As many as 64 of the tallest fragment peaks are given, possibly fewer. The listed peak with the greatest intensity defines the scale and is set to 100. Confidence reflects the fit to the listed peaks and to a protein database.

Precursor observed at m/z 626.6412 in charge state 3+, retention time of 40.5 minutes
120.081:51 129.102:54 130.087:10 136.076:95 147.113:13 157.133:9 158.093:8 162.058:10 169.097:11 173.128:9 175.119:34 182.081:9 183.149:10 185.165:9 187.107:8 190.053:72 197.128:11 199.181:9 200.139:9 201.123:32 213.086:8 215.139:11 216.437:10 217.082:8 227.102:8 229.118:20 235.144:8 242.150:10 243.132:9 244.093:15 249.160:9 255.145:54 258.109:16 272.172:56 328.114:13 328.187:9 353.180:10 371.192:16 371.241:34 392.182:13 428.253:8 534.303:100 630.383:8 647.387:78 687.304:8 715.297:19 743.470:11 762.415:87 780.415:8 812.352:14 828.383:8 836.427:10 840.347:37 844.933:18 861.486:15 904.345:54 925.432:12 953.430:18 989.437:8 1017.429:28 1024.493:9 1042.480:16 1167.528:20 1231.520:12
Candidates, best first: {"(+42.01)-M(+15.99)ENERGELVDLYVPR": "99%"}
Modifications: acetylation on the N-terminus and oxidation on M1
Formula: C80H128N22O28S
Theoretical neutral mass: 1876.8989 Da
Precursor error: +1.5 ppm
Intensity explained: 69%
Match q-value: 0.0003
Order not shown by the fragments: N3-E7
Peak labels: 534.303 y4+; 136.076 imm(Y); 762.415 y6+; 647.387 y5+; 190.053 b1+; 272.172 y2+; 255.145 y2-NH3+; 904.345 b7+; 840.347 b7-CH4SO+; 175.119 y1+; 371.241 y3+; 201.123 internal DL-CO; 1017.429 b8+; 229.118 internal DL; 1167.528 b10-CH4SO+; 953.430 b8-CH4SO+; 844.933 y14++; 861.486 y7+; 244.093 internal EN; 392.182 internal DLY; 1231.520 b10+; 197.128 internal VP; 215.139 internal EL-CO; 836.427 y14-NH3++; 162.058 a1+; 328.187 internal LVD; 243.132 internal EL; 989.437 a8+; 158.093 y1-NH3+; 780.415 y13++

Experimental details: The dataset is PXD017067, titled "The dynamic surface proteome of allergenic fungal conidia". Sample conditions: organism: Alternaria alternata; material: resting conidia. Cleaved with trypsin. Measured on Q Exactive.